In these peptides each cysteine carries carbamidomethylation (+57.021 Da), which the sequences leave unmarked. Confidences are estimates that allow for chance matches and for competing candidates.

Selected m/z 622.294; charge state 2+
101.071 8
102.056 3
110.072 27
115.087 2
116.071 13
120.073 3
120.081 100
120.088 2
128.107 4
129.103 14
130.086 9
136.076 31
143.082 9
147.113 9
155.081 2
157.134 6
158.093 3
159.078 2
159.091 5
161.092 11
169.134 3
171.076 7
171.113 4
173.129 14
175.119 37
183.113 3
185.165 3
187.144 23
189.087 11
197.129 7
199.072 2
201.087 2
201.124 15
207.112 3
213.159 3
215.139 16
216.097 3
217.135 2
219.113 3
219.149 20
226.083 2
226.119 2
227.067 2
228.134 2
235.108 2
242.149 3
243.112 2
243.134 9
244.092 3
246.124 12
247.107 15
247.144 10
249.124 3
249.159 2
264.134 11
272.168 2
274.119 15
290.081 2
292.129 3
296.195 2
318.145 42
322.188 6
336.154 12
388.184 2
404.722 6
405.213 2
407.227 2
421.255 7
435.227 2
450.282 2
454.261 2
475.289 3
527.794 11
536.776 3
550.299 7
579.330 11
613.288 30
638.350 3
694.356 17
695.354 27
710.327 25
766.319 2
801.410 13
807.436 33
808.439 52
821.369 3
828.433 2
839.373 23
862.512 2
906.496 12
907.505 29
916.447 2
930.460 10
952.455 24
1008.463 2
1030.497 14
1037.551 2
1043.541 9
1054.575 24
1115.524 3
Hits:
1. QYLECEVFR	near certain
Mods: only the fixed ones | Bonds covered: 8 of 8 | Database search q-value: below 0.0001
Assigned peaks:
* 101.071 = a1+
* 102.056 = imm. E
* 120.081 = imm. F
* 136.076 = imm. Y
* 158.093 = y1-NH3+
* 175.119 = y1+
* 264.134 = a2+
* 274.119 = b2-H2O+
* 292.129 = b2+
* 322.188 = y2+
* 388.184 = b3-NH3+
* 405.213 = b3+
* 421.255 = y3+
* 550.299 = y4+
* 613.288 = p-H2O++
* 710.327 = y5+
* 821.369 = y6-H2O+
* 839.373 = y6+
* 952.455 = y7+
* 1115.524 = y8+
Apparently also in the isolation window: VTIEYYSQLK [z=2] - y1+ 147.113, b2+ 201.124, y4+ 475.289, y5+ 638.350, y6+ 801.410, y7+ 930.460, y8+ 1043.541

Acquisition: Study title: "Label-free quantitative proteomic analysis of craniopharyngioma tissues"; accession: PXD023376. Biological source: Homo sapiens. Recorded for this sample: material: tumor tissue; clinical group: adamantinomatous craniopharyngioma. Digested with trypsin. Instrument: Q Exactive Plus, HCD.